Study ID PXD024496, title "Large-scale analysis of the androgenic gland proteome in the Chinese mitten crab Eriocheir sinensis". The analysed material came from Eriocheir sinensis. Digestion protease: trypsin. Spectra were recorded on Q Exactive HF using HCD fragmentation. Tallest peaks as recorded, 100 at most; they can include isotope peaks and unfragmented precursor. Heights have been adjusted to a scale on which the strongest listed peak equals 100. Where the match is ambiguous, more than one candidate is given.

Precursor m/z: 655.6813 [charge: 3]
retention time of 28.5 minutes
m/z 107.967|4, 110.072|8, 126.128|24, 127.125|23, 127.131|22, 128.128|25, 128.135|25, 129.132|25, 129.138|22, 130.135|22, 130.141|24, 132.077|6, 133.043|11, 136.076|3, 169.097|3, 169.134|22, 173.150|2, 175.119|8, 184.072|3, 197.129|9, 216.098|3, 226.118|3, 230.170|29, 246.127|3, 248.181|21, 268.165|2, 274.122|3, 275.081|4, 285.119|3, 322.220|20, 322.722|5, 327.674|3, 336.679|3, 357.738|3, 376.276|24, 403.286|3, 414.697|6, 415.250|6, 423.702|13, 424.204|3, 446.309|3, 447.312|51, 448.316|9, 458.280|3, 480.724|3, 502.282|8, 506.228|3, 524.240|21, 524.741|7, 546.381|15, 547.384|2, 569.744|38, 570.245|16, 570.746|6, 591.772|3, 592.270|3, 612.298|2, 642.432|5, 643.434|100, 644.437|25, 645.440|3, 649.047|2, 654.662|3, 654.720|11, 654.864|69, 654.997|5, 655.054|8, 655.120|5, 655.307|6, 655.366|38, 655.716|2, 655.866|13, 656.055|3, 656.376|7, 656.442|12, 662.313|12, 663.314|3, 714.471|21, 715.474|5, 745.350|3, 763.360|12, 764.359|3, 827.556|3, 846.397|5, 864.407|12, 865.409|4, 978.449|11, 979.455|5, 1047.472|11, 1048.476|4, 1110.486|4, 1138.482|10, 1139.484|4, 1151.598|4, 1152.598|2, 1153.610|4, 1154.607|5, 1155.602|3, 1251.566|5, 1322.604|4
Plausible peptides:
* [TMT6plex]-NASC[Carbamidomethyl]TTNC[Carbamidomethyl]LAPVAK[TMT6plex], 0.99
Monoisotopic mass: 1964.0225 Da | Precursor mass error: -0.2 ppm | Share of listed intensity explained: 62% | Bonds covered: 12 of 13 | Protein match: Glyceraldehyde-3-phosphate dehydrogenase (D7RF64) | Protein positions: 146-159 | Neutral mass: 1964.022 Da | Order not fixed by the main ion series: N1-A2
Peak assignments: {"643.434": "y4", "447.312": "y2", "230.170": "whole tag", "644.437": "y4 isotope", "128.135": "reporter", "128.128": "reporter", "129.132": "reporter", "130.141": "reporter", "126.128": "reporter", "376.276": "y1", "127.125": "reporter", "130.135": "reporter", "129.138": "reporter", "127.131": "reporter", "169.134": "int(PV-CO)", "714.471": "y5", "322.220": "y4++", "546.381": "y3", "763.360": "b5", "662.313": "b4", "864.407": "b6", "133.043": "immonium C(cam)", "978.449": "b7", "1138.482": "b8", "448.316": "y2 isotope", "197.129": "int(PV)", "502.282": "b3", "415.250": "b2", "322.722": "y4++ isotope", "715.474": "y5 isotope", "1251.566": "b9", "846.397": "b6-H2O", "979.455": "b7 isotope", "1322.604": "b10", "1139.484": "b8 isotope", "1110.486": "a8", "275.081": "int(NC[Carbamidomethyl])", "865.409": "b6 isotope", "216.098": "int(TN)", "827.556": "y6", "764.359": "b5 isotope", "645.440": "y4 2nd isotope", "246.127": "int(C[Carbamidomethyl]L-CO)", "663.314": "b4 isotope", "169.097": "int(AP)", "274.122": "int(C[Carbamidomethyl]L)", "745.350": "b5-H2O", "357.738": "y5++", "547.384": "y3 isotope", "268.165": "int(APV)"}